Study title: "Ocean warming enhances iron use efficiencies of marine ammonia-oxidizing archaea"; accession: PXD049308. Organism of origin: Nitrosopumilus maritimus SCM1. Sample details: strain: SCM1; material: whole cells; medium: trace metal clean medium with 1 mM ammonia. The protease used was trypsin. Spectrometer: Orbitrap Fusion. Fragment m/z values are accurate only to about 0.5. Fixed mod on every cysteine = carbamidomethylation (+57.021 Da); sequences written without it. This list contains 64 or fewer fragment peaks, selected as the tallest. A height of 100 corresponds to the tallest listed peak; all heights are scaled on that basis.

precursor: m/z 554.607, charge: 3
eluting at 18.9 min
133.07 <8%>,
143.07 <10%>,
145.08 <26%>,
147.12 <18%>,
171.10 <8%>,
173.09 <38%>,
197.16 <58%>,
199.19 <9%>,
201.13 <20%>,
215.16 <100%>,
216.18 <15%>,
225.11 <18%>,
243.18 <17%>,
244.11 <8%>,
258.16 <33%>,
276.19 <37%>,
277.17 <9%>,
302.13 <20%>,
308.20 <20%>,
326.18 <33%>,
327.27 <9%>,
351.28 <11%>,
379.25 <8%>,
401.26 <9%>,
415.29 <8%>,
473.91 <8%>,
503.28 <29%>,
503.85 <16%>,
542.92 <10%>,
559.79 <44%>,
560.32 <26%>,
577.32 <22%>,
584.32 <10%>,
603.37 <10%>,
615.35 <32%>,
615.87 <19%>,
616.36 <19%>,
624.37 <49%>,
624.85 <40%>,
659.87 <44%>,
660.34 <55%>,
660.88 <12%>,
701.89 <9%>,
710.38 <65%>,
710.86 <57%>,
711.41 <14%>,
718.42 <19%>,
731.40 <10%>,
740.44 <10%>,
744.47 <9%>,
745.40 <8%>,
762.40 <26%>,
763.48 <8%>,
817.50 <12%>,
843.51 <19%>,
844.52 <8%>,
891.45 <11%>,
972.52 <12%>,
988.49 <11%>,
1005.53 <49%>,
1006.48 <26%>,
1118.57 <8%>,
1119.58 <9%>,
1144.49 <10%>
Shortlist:
1) EITAEINEGKWDEK: 0.99
Formula: C72H112N18O27
Share of listed intensity explained: 44%
Bond coverage: 10 of 13
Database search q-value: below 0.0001
Organism: Nitrosopumilus maritimus
Measured neutral mass: 1660.799 Da
Marked peaks: 147.12 (y1) | 276.19 (y2) | 577.32 (y4) | 762.40 (y6) | 891.45 (y7) | 1005.53 (y8) | 503.28 (y8++) | 1118.57 (y9) | 559.79 (y9++) | 624.37 (y10++) | 659.87 (y11++) | 710.38 (y12++) | 243.18 (b2) | 415.29 (b4) | 744.47 (y6-H2O) | 225.11 (b2-H2O) | 326.18 (b3-H2O) | 215.16 (a2) | 763.48 (y6 isotope) | 1006.48 (y8 isotope)